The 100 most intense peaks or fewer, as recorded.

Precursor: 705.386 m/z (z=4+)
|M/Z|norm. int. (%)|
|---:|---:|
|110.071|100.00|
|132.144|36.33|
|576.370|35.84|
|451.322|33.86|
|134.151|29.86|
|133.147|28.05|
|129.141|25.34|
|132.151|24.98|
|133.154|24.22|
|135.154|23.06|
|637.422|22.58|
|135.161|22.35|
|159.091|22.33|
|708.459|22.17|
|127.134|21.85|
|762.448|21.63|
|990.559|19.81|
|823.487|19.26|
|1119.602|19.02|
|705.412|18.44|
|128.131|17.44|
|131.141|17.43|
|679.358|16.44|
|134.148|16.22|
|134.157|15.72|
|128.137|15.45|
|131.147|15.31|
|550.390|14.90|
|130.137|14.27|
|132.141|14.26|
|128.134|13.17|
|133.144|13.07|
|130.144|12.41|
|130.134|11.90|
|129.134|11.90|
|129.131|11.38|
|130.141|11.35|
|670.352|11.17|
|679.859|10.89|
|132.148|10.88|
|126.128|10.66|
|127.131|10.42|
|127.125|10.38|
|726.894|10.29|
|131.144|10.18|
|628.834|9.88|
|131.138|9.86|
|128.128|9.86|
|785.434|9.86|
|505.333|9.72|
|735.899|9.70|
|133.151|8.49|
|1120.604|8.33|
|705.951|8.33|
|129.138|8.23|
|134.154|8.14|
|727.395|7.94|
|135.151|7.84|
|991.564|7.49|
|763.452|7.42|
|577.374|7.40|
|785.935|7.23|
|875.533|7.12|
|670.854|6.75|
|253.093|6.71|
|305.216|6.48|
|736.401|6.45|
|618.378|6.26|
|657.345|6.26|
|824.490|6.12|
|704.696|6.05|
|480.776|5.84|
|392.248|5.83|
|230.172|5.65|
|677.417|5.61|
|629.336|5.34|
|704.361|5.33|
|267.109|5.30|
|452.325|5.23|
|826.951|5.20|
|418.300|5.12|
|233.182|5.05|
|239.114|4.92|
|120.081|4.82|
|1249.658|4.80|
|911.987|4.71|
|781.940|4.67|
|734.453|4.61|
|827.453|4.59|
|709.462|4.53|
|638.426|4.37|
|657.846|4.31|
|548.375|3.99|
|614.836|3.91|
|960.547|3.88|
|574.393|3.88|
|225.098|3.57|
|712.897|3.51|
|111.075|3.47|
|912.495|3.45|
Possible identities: {"[TMTpro]-SLAWLDEHTLVTTSHDASVK[TMTpro]": "confident"}
PTMs: a TMTpro tag on the N-terminus and a TMTpro tag on K20 | Elemental formula: C113[13C]14H202N28[15N]4O39 | Calculated monoisotopic mass: 2817.5158 Da | Explained intensity: 91% | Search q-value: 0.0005 | Organism: Homo sapiens | Observed mass: 2817.515 Da
Matched peaks: 110.071 immonium H, 132.144 reporter ion, 576.370 b3, 451.322 y1, 134.151 reporter ion, 133.147 reporter ion, 129.141 reporter ion, 132.151 reporter ion, 133.154 reporter ion, 135.154 reporter ion, 637.422 y3, 135.161 reporter ion, 159.091 immonium W, 708.459 y4, 127.134 reporter ion, 762.448 b4, 990.559 b6, 823.487 y5, 1119.602 b7, 128.131 reporter ion, 131.141 reporter ion, 679.358 b9^2, 134.148 reporter ion, 134.157 reporter ion, 128.137 reporter ion, 131.147 reporter ion, 550.390 y2, 130.137 reporter ion, 132.141 reporter ion, 128.134 reporter ion, 133.144 reporter ion, 130.144 reporter ion, 130.134 reporter ion, 129.134 reporter ion, 129.131 reporter ion, 130.141 reporter ion, 670.352 b9-18^2, 679.859 b9^2 13C, 132.148 reporter ion, 126.128 reporter ion, 127.131 reporter ion, 127.125 reporter ion, 726.894 b10-18^2, 131.144 reporter ion, 628.834 b8^2, 131.138 reporter ion, 128.128 reporter ion, 785.434 b11^2, 505.333 b2, 735.899 b10^2, 133.151 reporter ion, 1120.604 b7 13C, 129.138 reporter ion, 134.154 reporter ion, 727.395 b10-18^2 13C, 135.151 reporter ion, 991.564 b6 13C, 763.452 b4 13C, 577.374 b3 13C, 785.935 b11^2 13C, 875.533 b5, 670.854 b9-18^2 13C, 253.093 internal-HD, 305.216 intact tag, 736.401 b10^2 13C, 824.490 y5 13C, 480.776 y6^2, 392.248 b1, 629.336 b8^2 13C, 267.109 internal-EH, 452.325 y1 13C, 826.951 b12-18^2, 239.114 internal-HT, 781.940 y12^2, 734.453 a4, 827.453 b12-18^2 13C, 709.462 y4 13C, 638.426 y3 13C, 548.375 a3, 960.547 y6, 225.098 internal-SH, 111.075 immonium H 13C

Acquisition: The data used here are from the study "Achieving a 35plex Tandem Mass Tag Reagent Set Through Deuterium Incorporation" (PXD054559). organism=Homo sapiens. Recorded for this sample: material: cells. Protein digestion was performed with trypsin. The fragmentation method was HCD.